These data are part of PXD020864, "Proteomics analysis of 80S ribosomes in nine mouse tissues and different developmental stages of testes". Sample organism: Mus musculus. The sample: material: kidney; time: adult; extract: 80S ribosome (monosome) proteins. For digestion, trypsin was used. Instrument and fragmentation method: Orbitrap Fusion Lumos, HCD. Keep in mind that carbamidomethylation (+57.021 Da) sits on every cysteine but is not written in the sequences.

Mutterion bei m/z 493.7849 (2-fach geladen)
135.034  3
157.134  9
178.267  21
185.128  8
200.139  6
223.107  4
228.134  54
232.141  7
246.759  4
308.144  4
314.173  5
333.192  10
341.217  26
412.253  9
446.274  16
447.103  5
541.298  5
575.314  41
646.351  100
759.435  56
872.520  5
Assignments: 232.141 -> y2+ +GR | 333.192 -> y3+ +T | 446.274 -> y4+ +L | 575.314 -> y5+ +E | 646.351 -> y6+ +A | 759.435 -> y7+ +L | 872.520 -> y8+ +I | 228.134 -> b2+ +(+43.01)-AI | 341.217 -> b3+ +L | 412.253 -> b4+ +A | 541.298 -> b5+ +E | 200.139 -> a2+ | 157.134 -> int. LA-CO | 185.128 -> int. LA | 314.173 -> int. LAE
Interpretation: (+43.01)-AILAELTGR (85%)
PTMs: carbamylation on the N-terminus | Calculated mass: 985.5556 Da | Mass error: -0.4 ppm | Explained intensity: 90% | Bonds covered: 7 of 8 | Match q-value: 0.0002 | From protein: Pyruvate dehydrogenase E1 component subunit alpha, somatic form, mitochondrial (Pdha1, P35486) | Protein positions: 133-141 | Observed mass: 985.555 Da | Order taken from the database: G8-R9